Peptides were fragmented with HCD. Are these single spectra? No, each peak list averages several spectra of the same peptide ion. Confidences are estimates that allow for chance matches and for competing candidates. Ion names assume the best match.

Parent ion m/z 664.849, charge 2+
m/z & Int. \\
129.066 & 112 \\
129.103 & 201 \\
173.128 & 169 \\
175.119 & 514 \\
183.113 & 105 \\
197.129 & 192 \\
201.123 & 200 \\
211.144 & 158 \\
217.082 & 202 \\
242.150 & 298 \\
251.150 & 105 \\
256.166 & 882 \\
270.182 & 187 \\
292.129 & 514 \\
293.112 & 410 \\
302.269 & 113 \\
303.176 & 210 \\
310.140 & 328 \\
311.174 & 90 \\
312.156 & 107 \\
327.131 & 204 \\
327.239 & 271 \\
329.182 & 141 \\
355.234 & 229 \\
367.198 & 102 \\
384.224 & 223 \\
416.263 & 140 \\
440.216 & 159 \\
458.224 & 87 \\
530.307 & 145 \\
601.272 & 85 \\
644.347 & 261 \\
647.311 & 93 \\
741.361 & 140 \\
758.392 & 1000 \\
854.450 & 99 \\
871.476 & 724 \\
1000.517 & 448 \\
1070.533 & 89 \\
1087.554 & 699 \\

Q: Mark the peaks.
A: 175.119: y(1) +R; 303.176: y(2) +Q; 416.263: y(3) +L; 530.307: y(4) +N; 644.347: y(5) +N; 758.392: y(6) +N; 871.476: y(7) +I; 1000.517: y(8) +E; 1087.554: y(9) +S; 129.066: b(2) +GA; 242.150: b(3) +L; 329.182: b(4) +S; 458.224: b(5) +E; 741.361: y(6)-NH3; 854.450: y(7)-NH3; 1070.533: y(9)-NH3; 311.174: b(4)-H2O; 440.216: b(5)-H2O; 173.128: int LS-CO; 183.113: int LS-H2O; 201.123: int LS; 217.082: int SE

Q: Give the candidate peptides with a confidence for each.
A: GALSEINNNLQR
Confidence: 0.99